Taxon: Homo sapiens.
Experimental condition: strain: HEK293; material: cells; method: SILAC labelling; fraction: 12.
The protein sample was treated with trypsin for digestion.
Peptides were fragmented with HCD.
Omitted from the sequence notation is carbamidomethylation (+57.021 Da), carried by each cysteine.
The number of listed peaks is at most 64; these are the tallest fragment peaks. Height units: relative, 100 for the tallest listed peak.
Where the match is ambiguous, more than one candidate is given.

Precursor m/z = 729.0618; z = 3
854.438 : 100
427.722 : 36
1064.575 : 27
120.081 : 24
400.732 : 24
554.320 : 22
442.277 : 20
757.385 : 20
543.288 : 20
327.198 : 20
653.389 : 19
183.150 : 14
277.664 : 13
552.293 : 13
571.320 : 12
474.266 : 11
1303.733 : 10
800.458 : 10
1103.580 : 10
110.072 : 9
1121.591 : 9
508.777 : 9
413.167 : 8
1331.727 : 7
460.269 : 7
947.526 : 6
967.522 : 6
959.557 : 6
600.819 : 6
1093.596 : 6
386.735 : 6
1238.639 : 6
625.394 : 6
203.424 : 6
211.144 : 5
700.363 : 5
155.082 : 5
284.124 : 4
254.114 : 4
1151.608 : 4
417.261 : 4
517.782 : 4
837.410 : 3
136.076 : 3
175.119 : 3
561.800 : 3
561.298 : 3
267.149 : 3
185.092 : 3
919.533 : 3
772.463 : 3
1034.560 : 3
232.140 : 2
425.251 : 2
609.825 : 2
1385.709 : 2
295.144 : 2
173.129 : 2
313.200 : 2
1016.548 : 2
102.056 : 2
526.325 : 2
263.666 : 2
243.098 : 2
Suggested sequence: RFLHVFFSSPLPGEEPIGR, probability 99%
PTMs: none; Mass error: +7.1 ppm; Matched intensity: 90%; Bond coverage: 15 of 18; Protein match: E3 ubiquitin-protein ligase TRIP12 (TRIP12, Q14669); Protein's organism: Homo sapiens
Assigned peaks: 102.056 -> imm E, 110.072 -> imm H, 120.081 -> imm F, 155.082 -> int PG, 175.119 -> y(1), 183.150 -> int PL-CO, 185.092 -> int SP, 211.144 -> int PL, 232.140 -> y(2), 267.149 -> int FF-CO, 277.664 -> b(4)²⁺, 284.124 -> int PGE, 295.144 -> int FF, 327.198 -> b(5)²⁺, 400.732 -> b(6)²⁺, 413.167 -> int PGEE, 417.261 -> b(3), 425.251 -> y(4)-NH3, 427.722 -> y(8)²⁺, 442.277 -> y(4), 474.266 -> b(7)²⁺, 508.777 -> b(8)-H2O²⁺, 517.782 -> b(8)²⁺, 526.325 -> a(4), 552.293 -> b(9)-H2O²⁺, 554.320 -> b(4), 561.298 -> b(9)²⁺, 561.800 -> b(9)²⁺ M+1, 571.320 -> y(5), 600.819 -> b(10)-H2O²⁺, 609.825 -> b(10)²⁺, 625.394 -> a(5), 653.389 -> b(5), 700.363 -> y(6), 757.385 -> y(7), 772.463 -> a(6), 800.458 -> b(6), 837.410 -> y(8)-NH3, 854.438 -> y(8), 919.533 -> a(7), 947.526 -> b(7), 967.522 -> y(9), 1016.548 -> b(8)-H2O, 1034.560 -> b(8), 1064.575 -> y(10), 1093.596 -> a(9), 1103.580 -> b(9)-H2O, 1121.591 -> b(9), 1151.608 -> y(11), 1238.639 -> y(12), 1303.733 -> a(11), 1331.727 -> b(11), 1385.709 -> y(13)